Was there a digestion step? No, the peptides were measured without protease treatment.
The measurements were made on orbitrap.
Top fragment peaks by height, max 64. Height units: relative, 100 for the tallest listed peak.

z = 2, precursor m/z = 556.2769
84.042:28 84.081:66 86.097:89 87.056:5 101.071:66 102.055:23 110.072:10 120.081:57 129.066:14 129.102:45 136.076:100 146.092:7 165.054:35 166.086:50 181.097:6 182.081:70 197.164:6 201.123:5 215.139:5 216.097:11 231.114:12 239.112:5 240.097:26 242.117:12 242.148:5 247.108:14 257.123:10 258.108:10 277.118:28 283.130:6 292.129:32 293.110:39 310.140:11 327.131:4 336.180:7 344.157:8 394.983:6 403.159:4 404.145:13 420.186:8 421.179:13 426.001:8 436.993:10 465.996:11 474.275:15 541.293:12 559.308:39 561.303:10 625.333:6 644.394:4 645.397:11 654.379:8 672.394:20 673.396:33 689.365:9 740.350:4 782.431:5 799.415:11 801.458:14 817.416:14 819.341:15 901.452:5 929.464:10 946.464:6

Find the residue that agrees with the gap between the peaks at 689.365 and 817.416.
With a residue mass of 128.059, glutamine (Q) matches the gap of 128.051.

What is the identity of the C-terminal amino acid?
F = phenylalanine.

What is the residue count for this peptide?
The peptide has 9 residues.

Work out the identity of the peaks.
* 166.086 = y1
* 474.275 = b4
* 561.303 = b5
* 689.365 = b6
* 817.416 = b7
* 946.464 = b8
* 277.118 = y2-H2O
* 336.180 = b6-H2O^2+
* 799.415 = b7-H2O
* 344.157 = int(SQQ)
* 84.081 = immonium K-NH3
* 86.097 = immonium L/I
* 101.071 = immonium Q
* 102.055 = immonium E
* 120.081 = immonium F

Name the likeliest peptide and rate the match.
KMTISQQEF
Match probability: 0.99

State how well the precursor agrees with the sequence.
Referenced to the computed m/z of 556.2762, the error is +1.2 ppm.

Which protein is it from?
Putative PIP5K1A and PSMD4-like protein (PIPSL, A2A3N6), residues 747 to 755 (other genes whose proteins hold it: 1).

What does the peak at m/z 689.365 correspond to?
Peak m/z 689.365 -> b6: the first 6 residues (KMTISQ), charge 1+.